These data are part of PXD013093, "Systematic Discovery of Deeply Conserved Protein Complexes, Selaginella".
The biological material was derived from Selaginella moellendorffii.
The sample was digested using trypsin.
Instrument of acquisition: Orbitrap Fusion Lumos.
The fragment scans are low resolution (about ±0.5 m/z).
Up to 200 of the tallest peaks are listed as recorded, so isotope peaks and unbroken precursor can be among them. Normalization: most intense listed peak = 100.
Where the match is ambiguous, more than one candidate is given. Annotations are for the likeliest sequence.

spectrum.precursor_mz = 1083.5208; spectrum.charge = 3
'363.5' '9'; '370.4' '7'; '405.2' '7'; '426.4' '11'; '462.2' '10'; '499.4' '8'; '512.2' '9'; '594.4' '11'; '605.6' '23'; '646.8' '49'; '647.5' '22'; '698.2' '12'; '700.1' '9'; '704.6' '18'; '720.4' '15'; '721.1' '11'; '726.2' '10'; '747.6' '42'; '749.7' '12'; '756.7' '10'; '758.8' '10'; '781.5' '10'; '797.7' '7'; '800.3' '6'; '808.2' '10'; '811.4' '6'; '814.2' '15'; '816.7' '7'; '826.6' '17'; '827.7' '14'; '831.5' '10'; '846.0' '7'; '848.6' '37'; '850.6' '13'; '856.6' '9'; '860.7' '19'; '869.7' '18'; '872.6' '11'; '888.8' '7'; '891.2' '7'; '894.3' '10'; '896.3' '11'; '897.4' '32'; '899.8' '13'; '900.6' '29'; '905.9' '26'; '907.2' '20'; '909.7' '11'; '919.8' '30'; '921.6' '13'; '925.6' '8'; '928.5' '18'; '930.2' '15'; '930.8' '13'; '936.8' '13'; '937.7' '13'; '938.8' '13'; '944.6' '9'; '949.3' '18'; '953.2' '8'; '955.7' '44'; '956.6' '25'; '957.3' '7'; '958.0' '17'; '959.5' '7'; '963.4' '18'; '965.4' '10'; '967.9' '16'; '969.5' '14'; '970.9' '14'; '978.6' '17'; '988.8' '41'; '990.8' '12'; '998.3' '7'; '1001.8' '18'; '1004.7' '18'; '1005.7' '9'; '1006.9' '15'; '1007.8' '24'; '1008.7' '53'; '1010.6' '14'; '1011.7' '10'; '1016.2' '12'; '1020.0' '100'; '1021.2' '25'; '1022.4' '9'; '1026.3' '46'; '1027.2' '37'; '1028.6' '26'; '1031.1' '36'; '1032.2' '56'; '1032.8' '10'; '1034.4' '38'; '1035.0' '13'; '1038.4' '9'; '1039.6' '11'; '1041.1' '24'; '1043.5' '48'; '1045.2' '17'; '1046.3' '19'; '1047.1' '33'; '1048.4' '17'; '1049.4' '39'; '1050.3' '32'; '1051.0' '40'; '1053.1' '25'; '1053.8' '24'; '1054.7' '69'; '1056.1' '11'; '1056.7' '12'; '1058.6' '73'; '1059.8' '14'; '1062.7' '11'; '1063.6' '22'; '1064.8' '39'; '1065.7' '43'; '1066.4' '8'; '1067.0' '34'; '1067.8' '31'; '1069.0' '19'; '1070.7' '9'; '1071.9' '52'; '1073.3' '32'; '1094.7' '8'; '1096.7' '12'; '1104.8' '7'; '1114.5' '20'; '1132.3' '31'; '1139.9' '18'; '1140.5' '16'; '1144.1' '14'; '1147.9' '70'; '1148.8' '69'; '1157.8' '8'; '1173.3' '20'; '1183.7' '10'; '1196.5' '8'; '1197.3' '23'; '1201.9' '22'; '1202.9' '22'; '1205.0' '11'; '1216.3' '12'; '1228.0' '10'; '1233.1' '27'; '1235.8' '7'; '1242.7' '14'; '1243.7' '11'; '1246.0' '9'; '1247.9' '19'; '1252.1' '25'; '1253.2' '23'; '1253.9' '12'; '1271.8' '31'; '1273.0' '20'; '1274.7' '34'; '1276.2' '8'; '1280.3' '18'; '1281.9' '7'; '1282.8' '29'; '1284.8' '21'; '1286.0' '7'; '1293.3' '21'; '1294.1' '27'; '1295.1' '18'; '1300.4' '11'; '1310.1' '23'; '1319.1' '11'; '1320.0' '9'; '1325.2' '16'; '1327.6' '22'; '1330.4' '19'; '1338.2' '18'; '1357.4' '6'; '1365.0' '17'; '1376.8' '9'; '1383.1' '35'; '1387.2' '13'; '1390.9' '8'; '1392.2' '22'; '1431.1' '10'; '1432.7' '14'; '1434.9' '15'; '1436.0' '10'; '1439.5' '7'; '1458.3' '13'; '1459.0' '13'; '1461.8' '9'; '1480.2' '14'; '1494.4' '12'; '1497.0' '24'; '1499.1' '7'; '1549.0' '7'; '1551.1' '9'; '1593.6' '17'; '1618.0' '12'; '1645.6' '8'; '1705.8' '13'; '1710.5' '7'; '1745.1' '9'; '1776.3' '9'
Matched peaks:
- y3 +TSR, 363.5
- y6 +PSV, 646.8
- y7 +T, 747.6
- y8 +T, 848.6
- y10 +TG, 1006.9
- y16²⁺, 826.6
- y20²⁺, 1020.0
- y21²⁺ +S, 1063.6
- y23²⁺ +PA, 1147.9
- y24²⁺ +V, 1197.3
- b9, 856.6
- b10 +V, 955.7
- b16, 1497.0
- b20²⁺, 978.6
- b21²⁺ +E, 1043.5
- b31²⁺, 1494.4
- b21-H2O²⁺, 1034.4
- b10 13C, 956.6
Call: LPSSTGPTDVPASGQTTEQTESATGTTPSVTSR
Reliability: 90%
Mods: none
Elemental formula: C132H218N38O57
Mass error: +2.4 ppm
Share of listed intensity explained: 16%
Backbone bonds with an ion: 14 of 32
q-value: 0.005
Neutral mass: 3247.541 Da
Residues whose order the peaks leave open: L1-D9, P11-A12, G14-T16, E18-T20, S22-A23, T24-G25, P28-V30, S32-R33